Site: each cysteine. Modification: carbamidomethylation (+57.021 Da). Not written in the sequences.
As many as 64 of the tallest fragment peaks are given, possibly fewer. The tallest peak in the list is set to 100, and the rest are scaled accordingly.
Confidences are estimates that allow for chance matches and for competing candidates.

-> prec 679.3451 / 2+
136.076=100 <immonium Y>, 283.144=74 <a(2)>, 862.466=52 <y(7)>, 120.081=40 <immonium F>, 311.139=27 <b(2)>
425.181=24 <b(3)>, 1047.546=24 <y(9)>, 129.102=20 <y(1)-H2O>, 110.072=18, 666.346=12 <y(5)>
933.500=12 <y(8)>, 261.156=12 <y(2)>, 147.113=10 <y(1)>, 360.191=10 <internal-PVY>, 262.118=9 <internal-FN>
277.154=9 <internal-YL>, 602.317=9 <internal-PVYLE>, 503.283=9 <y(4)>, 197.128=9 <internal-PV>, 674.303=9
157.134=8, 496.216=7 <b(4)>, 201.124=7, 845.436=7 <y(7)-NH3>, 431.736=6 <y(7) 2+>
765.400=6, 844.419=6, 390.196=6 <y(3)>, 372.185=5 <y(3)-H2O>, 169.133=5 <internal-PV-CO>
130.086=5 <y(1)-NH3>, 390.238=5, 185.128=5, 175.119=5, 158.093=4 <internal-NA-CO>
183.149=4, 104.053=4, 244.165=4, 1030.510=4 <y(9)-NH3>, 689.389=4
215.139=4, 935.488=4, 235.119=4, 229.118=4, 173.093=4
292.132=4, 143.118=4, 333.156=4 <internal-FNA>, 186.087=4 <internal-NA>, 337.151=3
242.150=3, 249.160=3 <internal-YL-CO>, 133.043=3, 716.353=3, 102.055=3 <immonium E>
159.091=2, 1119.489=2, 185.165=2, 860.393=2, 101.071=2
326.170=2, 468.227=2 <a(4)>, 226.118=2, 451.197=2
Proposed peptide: YFNAPVYLENK
Reliability: secure, 99%
Other contenders: n/a
Elemental formula: C65H92N14O18
Calculated monoisotopic mass: 1356.6714 Da
Precursor mass error: +3.1 ppm
Bond coverage: 8 of 10
Protein match: H/ACA ribonucleoprotein complex subunit 1 (GAR1, Q9NY12)
Species: Homo sapiens

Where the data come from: Taxonomy: Homo sapiens. The sample: material: peripheral blood mononuclear cell nuclear extract; treatment: none (nuclear proteome); extract: nuclear extract, FASP digest; method: label-free, SAX fractionation; fraction: SAX pH 6. Fragmentation: HCD.